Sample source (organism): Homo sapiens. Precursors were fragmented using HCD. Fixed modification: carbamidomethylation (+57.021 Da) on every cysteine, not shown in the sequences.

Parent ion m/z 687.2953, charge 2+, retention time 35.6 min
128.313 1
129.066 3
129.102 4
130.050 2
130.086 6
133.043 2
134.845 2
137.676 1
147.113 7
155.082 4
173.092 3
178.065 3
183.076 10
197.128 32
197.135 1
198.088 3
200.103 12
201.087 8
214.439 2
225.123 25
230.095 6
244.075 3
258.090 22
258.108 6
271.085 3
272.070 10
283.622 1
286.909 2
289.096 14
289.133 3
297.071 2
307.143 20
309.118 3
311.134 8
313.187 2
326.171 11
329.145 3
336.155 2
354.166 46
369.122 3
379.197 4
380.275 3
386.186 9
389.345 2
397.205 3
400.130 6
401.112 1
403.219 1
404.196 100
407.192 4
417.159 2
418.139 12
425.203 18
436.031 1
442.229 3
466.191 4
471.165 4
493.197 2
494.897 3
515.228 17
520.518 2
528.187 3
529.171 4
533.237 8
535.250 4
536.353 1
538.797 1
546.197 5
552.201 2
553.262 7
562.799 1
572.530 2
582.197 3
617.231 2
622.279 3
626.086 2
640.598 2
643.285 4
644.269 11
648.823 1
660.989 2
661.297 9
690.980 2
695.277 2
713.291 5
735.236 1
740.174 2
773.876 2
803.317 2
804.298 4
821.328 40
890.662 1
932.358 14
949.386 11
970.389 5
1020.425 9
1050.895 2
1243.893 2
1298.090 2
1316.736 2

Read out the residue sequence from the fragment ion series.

A precursor at m/z 687.2953 with charge 2+ means a neutral mass of 1372.576 Da.

For the y series, read from the C-terminus and start from water plus a proton (19.018):
y1 147.113: +128.095 = K
y2 307.143: +160.030 = C(+57.02)
y3 404.196: +97.053 = P
y4 533.237: +129.041 = E
y5 661.297: +128.060 = Q
y6 821.328: +160.031 = C(+57.02)
y7 949.386: +128.058 = Q
y8 1020.425: +71.039 = A
From the last y ion up to MH+: 353.16 = a stretch that the mass alone does not identify

The b-ion series, read from the N-terminus, with a start of 1.007 (one proton):
b 225.123: +224.116 = a stretch that the mass alone does not identify
b 354.166: +129.043 = E
b 425.203: +71.037 = A
b 553.262: +128.059 = Q
b 713.291: +160.029 = C(+57.02)
b 970.389: +257.098 = a gap that may be A + W, or C(+57.02) + P, or E + Q (this step gives no order)
Delta mass, final b ion to full peptide (MH+ minus water): 385.18 = a stretch that the mass alone does not identify

These steps get as far as {224.116}EAQCQEPCK, leaving the gaps open.

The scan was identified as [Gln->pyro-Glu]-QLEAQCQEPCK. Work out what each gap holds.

[Gln->pyro-Glu]-QL accounts for the 224.116 gap (calc. 224.116).
Its calculated mass is 1372.575 Da, and the precursor gives 1372.576.

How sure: almost certain
Marked peaks: {"y1-18": 129.102, "y1-17": 130.086, "Imm-C(cam)": 133.043, "y1": 147.113, "EA-28 internal": 173.092, "EA-18 internal": 183.076, "a2": 197.128, "AQ internal": 200.103, "EA internal": 201.087, "b2": 225.123, "PC-28 internal": 230.095, "PC internal": 258.090, "QE internal": 258.108, "QC internal": 289.096, "y2-18": 289.133, "y2": 307.143, "EAQ-18 internal": 311.134, "a3": 326.171, "EAQ internal": 329.145, "b3-18": 336.155, "b3": 354.166, "y3-18": 386.186, "a4": 397.205, "CQE-18 internal": 400.130, "y3": 404.196, "b4-18": 407.192, "CQE internal": 418.139, "b4": 425.203, "LEAQ internal": 442.229, "y7-18^2+": 466.191, "y4-18": 515.228, "y4": 533.237, "b5-18": 535.250, "QCQE internal": 546.197, "b5": 553.262, "y5-18": 643.285, "y5-17": 644.269, "y5": 661.297, "b6-18": 695.277, "b6": 713.291, "y6-18": 803.317, "y6-17": 804.298, "y6": 821.328, "y7-17": 932.358, "y7": 949.386, "b8": 970.389, "y8": 1020.425}